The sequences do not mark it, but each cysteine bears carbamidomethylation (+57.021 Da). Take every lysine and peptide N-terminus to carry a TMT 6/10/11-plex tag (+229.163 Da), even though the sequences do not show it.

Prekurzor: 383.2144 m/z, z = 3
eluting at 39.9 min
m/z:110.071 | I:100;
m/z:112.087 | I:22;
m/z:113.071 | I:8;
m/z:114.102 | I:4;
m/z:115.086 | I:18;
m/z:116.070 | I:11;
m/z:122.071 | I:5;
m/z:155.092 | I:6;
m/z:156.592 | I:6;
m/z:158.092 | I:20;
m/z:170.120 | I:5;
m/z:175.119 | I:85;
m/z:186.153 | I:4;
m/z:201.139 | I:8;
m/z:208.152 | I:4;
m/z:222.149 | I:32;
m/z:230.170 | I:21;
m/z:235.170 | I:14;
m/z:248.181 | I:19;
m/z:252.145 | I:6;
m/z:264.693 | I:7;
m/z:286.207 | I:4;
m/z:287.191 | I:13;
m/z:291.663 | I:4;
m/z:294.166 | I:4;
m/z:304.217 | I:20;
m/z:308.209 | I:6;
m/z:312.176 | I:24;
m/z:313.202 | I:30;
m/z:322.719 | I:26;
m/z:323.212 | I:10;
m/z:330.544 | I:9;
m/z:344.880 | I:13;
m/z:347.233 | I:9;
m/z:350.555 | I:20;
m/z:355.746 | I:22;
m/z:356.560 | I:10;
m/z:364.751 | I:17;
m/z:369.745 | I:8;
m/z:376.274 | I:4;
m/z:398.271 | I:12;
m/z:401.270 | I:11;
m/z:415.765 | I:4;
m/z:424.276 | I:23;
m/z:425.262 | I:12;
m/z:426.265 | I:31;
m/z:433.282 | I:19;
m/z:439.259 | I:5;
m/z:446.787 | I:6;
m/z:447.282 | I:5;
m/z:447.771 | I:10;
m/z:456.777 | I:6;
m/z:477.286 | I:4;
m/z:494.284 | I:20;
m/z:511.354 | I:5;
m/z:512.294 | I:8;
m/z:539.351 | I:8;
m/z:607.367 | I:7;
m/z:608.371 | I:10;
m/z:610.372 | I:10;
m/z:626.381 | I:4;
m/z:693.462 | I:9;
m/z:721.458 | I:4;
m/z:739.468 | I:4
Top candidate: GRLS(+79.97)IHR
Conf.: fair, 65%
Close rivals: GRLS(+79.97)LHR (speculative, 35%)
Observed mass: 1146.621 Da
Ion assignments (best match): 175.12 (y1+), 312.18 (y2+), 156.59 (y2++), 425.26 (y3+), 287.19 (b1+), 222.15 (b2++), 158.09 (y1-NH3+), 294.17 (y2-H2O+), 494.28 (y4-H3PO4+), 607.37 (y5-H3PO4+), 426.27 (b2-NH3+), 539.35 (b3-NH3+), 313.20 (b4-H3PO4++), 369.75 (b5-H3PO4++), 350.56 (precursor-H3PO4+++), 110.07 (Imm-H), 112.09 (Imm-R-NH3), 230.17 (tag ion)

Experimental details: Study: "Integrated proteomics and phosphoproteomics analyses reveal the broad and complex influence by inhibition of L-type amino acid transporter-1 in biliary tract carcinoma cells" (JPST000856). The sample derives from Homo sapiens. Sample conditions: strain: HuCCT1; material: biliary tract cancer cells; extract: IMAC phosphopeptide enrichment. Digestion was done with trypsin. Measurements were performed with Q Exactive as the instrument.